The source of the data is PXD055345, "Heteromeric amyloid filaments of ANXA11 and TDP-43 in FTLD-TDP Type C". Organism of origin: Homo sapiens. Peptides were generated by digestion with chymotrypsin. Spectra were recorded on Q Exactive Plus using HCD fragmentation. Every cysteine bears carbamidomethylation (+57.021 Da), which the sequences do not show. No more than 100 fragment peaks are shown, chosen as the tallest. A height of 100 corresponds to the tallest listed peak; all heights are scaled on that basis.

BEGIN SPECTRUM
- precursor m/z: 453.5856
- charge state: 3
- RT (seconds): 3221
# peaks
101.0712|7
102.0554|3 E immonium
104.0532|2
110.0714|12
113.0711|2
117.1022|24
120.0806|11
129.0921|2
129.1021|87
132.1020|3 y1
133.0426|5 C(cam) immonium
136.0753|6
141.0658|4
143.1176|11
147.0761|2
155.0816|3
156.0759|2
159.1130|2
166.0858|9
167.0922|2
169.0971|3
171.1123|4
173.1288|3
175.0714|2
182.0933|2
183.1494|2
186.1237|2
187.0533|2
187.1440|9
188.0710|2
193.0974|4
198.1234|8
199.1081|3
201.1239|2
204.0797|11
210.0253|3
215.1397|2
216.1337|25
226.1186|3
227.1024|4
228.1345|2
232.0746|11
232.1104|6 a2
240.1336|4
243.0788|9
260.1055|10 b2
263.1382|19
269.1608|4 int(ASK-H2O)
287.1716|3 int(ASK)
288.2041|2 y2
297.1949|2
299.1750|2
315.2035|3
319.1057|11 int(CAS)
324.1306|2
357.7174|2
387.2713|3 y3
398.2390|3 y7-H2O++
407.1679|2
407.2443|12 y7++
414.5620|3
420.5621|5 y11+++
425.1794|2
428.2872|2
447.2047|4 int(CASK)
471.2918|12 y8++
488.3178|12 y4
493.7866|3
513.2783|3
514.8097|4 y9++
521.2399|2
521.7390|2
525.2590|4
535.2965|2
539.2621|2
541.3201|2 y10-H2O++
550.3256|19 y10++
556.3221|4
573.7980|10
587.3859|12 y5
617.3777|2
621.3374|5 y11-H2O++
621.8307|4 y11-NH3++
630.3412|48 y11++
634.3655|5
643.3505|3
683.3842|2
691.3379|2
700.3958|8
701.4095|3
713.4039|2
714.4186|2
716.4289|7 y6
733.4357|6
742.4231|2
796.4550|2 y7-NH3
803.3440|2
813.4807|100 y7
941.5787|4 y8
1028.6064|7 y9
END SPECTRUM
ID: VCASKPEVTVRL
Estimated confidence: 99%
Chemical formula: C58H103N17O18S
Calculated monoisotopic mass: 1357.7388 Da
Protein match: SUMO-activating enzyme subunit 2 (UBA2, Q9UBT2)
Organism: Homo sapiens